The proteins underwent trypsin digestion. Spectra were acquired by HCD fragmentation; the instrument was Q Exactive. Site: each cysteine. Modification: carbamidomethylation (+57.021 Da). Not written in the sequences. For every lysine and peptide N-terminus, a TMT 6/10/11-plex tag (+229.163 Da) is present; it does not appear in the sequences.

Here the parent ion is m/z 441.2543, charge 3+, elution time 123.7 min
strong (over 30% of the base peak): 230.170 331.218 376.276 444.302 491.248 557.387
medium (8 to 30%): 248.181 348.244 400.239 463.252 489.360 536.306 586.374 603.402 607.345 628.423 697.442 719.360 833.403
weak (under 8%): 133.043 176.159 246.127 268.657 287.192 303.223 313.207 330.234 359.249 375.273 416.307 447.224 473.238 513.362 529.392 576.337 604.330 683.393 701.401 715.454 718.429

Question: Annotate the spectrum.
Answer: 376.276 y(1); 489.360 y(2); 603.402 y(3); 718.429 y(4); 331.218 b(1); 491.248 b(2); 604.330 b(3); 719.360 b(4); 833.403 b(5); 359.249 y(1)-NH3; 586.374 y(3)-NH3; 701.401 y(4)-NH3; 473.238 b(2)-H2O; 303.223 a(1); 463.252 a(2); 576.337 a(3); 133.043 imm C(cam); 230.170 tag ion

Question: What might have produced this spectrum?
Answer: TCLDNLK
Probability correct: 99%
Looks chimeric with: TLLASACK [z=3] - 444.302 b(2); 536.306 y(2); 557.387 b(3); 607.345 y(3); 628.423 b(4); 715.454 b(5)